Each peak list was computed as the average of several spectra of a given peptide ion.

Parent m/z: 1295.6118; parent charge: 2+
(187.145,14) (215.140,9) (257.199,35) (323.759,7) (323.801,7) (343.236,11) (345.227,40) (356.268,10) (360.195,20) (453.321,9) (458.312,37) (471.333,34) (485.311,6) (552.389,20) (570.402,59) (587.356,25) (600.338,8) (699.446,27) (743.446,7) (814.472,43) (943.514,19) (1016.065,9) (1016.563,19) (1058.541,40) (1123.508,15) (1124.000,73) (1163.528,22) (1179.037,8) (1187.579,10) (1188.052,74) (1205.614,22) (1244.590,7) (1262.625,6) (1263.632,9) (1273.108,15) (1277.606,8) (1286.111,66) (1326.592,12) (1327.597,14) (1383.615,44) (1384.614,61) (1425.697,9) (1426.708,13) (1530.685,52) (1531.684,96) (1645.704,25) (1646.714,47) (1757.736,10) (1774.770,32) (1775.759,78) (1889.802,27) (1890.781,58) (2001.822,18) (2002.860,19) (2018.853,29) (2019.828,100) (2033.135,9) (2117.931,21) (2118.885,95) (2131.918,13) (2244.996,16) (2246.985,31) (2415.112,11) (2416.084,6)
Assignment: TLKKVEDEDFGYCESCGVEIGIR
Probability correct: 0.99
Modifications: none; Molecular formula: C111H176N28O39S2; Order taken from the database: T1-L2, C13-C16, G17-V18, G21-R23
Peak annotations: {"a2": 187.145, "b2": 215.140, "b3": 343.236, "y3": 345.227, "internal KKV": 356.268, "b4-H2O": 453.321, "y4": 458.312, "b4": 471.333, "internal KKVE": 485.311, "b5-H2O": 552.389, "b5": 570.402, "y5": 587.356, "b6": 699.446, "y7": 743.446, "b7": 814.472, "b8": 943.514, "b9": 1058.541, "b20 2+": 1123.508, "b10": 1205.614, "b11": 1262.625, "b11 M+1": 1263.632, "b12": 1425.697, "b12 M+1": 1426.708}

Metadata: This sample is of Escherichia coli origin. Fragmentation was done with HCD.